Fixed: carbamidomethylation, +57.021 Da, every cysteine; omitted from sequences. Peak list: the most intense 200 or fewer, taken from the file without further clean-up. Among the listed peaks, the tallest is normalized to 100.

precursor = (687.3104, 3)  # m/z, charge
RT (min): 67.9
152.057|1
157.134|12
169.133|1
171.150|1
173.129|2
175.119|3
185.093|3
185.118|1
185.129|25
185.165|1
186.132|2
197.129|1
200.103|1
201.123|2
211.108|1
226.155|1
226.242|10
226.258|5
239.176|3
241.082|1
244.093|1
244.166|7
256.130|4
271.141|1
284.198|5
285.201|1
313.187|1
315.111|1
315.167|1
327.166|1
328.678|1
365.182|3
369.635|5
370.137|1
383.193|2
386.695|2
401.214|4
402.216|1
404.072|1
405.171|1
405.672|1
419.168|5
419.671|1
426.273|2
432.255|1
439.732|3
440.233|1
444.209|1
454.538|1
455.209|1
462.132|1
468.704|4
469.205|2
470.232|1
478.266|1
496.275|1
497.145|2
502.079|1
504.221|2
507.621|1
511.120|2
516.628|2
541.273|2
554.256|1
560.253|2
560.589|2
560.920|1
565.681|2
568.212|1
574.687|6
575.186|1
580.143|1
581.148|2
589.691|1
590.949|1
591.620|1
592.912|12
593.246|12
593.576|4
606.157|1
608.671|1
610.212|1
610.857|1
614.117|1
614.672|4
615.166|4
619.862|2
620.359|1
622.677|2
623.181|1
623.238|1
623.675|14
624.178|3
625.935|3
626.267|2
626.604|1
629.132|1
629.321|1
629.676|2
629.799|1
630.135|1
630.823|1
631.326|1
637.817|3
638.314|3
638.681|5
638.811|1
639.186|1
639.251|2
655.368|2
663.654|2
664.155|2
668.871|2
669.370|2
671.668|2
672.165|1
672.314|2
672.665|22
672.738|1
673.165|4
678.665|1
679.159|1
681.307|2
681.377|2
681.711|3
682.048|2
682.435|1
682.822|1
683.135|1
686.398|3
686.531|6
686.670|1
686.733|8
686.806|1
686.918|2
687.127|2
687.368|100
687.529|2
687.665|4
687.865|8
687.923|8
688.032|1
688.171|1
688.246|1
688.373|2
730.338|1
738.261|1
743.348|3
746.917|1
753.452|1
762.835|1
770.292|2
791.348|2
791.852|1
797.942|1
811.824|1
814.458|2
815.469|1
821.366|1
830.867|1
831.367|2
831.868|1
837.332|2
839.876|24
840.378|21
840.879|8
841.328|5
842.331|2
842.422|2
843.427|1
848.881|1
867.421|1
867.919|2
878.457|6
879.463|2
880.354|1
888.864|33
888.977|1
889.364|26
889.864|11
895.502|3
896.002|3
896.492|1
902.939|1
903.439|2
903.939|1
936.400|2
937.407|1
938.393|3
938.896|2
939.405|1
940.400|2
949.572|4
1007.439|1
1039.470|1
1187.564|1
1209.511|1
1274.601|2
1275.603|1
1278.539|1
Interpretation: ALVPGCGGGHDVVAMAS(+79.97)PER [firm]
Formula: C82H135N26O30PS2; Theoretical neutral mass: 2058.9016 Da; Mass error: +3.7 ppm; Explained intensity: 36%; Bonds covered: 11 of 19; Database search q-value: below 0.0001; Order not shown by the fragments: A1-L2, P4-G5, C6-D11, P18-E19
Marked peaks:
888.864  y17++
889.364  y17++ isotope
185.129  b2+
839.876  y17-H3PO4++
840.378  y17-H3PO4++ isotope
593.246  y17+++ isotope
592.912  y17+++
157.134  a2+
889.864  y17++ 2nd isotope
840.879  y17-H3PO4++ 2nd isotope
284.198  b3+
841.328  y7+
401.214  y3+
593.576  y17+++ 2nd isotope
625.935  y18+++
743.348  y7-H3PO4+
175.119  y1+
938.393  y18++
938.896  y18++ isotope
541.273  y5-H3PO4+
791.348  y16-H3PO4++
940.400  y8+
186.132  b2+ isotope
639.251  y5+
626.267  y18+++ isotope
672.314  y6-H3PO4+
842.331  y7+ isotope
681.307  precursor-H2O+++
842.422  y8-H3PO4+
770.292  y6+
791.852  y16-H3PO4++ isotope
843.427  y8-H3PO4+ isotope
626.604  y18+++ 2nd isotope
271.141  y5-H3PO4++
568.212  y4+
402.216  y3+ isotope
315.111  internal-PGC
1039.470  y9+
762.835  y15-H3PO4++
939.405  y18++ 2nd isotope
811.824  y15++
682.822  y14-H3PO4++
880.354  y17-NH3++
285.201  b3+ isotope
470.232  y4-H3PO4+

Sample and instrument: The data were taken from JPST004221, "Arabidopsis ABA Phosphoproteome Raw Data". Organism(s): Arabidopsis thaliana. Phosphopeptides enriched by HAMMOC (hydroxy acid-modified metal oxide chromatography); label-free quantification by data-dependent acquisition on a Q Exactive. Sample details: strain: Col-0; genotype: wild type; material: shoot; treatment: abscisic acid (ABA); dose: 50 µM; time: 90 min; extract: phosphopeptide enrichment (HAMMOC). The proteins underwent trypsin digestion. The instrument in this experiment was Q Exactive; ions were fragmented by HCD.